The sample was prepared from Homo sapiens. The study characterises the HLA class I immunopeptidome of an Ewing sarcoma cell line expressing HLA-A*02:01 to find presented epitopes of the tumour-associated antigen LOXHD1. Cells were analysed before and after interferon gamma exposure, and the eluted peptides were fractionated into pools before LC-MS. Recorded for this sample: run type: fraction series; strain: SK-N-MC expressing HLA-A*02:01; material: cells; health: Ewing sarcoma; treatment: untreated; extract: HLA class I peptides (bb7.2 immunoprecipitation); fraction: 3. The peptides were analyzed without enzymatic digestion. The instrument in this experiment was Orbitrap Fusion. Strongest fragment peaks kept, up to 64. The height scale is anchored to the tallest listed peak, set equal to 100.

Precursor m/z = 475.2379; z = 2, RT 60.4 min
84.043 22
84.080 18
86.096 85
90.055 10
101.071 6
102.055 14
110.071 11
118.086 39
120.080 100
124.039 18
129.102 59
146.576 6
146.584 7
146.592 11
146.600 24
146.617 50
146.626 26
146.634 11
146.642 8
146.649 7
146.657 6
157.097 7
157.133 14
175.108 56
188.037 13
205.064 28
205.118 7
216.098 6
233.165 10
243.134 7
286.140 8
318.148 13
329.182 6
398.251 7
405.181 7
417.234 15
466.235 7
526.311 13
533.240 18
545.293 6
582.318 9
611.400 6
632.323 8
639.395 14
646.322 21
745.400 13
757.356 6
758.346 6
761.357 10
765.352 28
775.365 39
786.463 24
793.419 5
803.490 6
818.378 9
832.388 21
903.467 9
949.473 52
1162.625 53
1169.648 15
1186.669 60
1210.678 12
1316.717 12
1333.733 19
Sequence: GM(+15.99)ISQLEGV [99%]
Theoretical neutral mass: 948.4586 Da | Bonds covered: 7 of 8 | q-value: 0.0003 | Species: Homo sapiens | Residues the ladder does not order: G1-M2
Peaks accounted for: {"immonium E-H2O": 84.043, "immonium L/I": 86.096, "immonium Q": 101.071, "immonium E": 102.055, "y1": 118.086, "y2-H2O": 157.097, "y2": 175.108, "b2": 205.064, "y3-H2O": 286.140, "b3": 318.148, "int ISQ": 329.182, "b4": 405.181, "y4": 417.234, "parent-H2O(2+)": 466.235, "b5": 533.240, "y5": 545.293, "y6": 632.323, "b6": 646.322, "b7-H2O": 757.356, "b7-NH3": 758.346, "b7": 775.365, "b8": 832.388}